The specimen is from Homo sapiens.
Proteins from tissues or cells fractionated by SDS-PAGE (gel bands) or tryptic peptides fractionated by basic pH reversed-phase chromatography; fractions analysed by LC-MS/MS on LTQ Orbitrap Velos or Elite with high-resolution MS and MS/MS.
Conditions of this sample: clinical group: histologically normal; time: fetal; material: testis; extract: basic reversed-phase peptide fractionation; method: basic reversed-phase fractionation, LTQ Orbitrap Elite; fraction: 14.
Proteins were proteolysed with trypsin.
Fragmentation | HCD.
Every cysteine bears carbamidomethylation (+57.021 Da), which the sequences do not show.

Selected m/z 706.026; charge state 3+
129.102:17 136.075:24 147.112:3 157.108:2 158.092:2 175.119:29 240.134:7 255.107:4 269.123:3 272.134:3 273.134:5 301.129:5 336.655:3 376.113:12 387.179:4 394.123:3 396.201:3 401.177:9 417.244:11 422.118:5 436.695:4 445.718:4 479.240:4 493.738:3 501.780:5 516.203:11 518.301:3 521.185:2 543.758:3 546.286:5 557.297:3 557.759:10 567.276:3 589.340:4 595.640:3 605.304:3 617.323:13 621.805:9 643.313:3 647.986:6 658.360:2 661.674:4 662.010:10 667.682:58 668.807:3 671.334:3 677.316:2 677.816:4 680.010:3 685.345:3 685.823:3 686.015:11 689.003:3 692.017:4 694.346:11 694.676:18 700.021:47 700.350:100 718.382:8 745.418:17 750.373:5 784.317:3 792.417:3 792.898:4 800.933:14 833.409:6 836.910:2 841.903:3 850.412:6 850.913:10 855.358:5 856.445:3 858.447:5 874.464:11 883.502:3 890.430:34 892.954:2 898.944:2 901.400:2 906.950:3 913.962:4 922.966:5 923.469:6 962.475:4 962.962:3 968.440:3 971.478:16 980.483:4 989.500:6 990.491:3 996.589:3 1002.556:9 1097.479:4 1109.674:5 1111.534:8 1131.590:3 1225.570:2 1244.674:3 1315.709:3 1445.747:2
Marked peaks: 175.119 is y1 | 417.244 is y3 | 546.286 is y4 | 617.323 is y5 | 745.418 is y6 | 874.464 is y7 | 1002.556 is y8 | 501.780 is y8 2+ | 1131.590 is y9 | 1244.674 is y10 | 1315.709 is y11 | 658.360 is y11 2+ | 800.933 is y13 2+ | 858.447 is y14 2+ | 922.966 is y15 2+ | 667.682 is y16 3+ | 272.134 is b2 | 401.177 is b3 | 516.203 is b4 | 336.655 is b5 2+ | 436.695 is b7 2+ | 557.759 is b9 2+ | 621.805 is b10 2+ | 750.373 is b12 2+ | 850.412 is b14 2+ | 906.950 is b15 2+ | 971.478 is b16 2+ | 157.108 is y1-H2O | 158.092 is y1-NH3 | 856.445 is y7-H2O | 557.297 is y9-H2O 2+ | 792.417 is y13-NH3 2+ | 913.962 is y15-H2O 2+ | 255.107 is b2-NH3 | 784.317 is b6-NH3 | 855.358 is b7-NH3 | 968.440 is b8-NH3 | 1097.479 is b9-NH3 | 1225.570 is b10-NH3 | 677.316 is b11-H2O 2+ | 677.816 is b11-NH3 2+ | 841.903 is b14-NH3 2+ | 962.475 is b16-H2O 2+ | 962.962 is b16-NH3 2+ | 700.021 is prec-H2O 3+ | 700.350 is prec-NH3 3+ | 850.913 is b14 2+ 13C | 923.469 is y15 2+ 13C
Best candidate: DREDREALEKEKAEIER (very high)
Elemental formula: C86H146N28O34
Calculated mass: 2115.0556 Da
Bonds covered: 16 of 16
Protein's organism: Homo sapiens